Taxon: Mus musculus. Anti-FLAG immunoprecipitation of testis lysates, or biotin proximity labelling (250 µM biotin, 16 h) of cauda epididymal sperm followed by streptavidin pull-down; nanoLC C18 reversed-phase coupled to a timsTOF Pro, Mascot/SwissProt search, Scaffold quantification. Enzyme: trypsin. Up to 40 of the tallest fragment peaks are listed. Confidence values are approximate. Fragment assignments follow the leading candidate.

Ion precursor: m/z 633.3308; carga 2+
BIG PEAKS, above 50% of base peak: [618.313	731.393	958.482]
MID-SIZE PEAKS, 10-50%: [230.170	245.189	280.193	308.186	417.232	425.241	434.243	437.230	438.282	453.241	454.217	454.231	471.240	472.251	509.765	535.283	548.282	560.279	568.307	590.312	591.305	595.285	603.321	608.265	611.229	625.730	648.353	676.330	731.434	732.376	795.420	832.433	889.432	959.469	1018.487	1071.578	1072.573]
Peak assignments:
y5+ 535.283
y6+ +I 648.353
y7+ +F 795.420
y8+ +Y 958.482
y9+ +I 1071.578
b3+ +[Carbamidomethyl]-HIY 471.240
b4+ +F 618.313
b5+ +I 731.393
b6+ +T 832.433
b8+ +GE 1018.487
b9++ +T 560.279
a4+ 590.312
Peptide: [Carbamidomethyl]-HIYFITGETK
P(correct): 85%
Modifications: carbamidomethylation on the N-terminus; Chemical formula: C59H88N14O17; Monoisotopic mass: 1264.6452 Da; Intensity explained: 51%; Residues the ladder does not order: G7-E8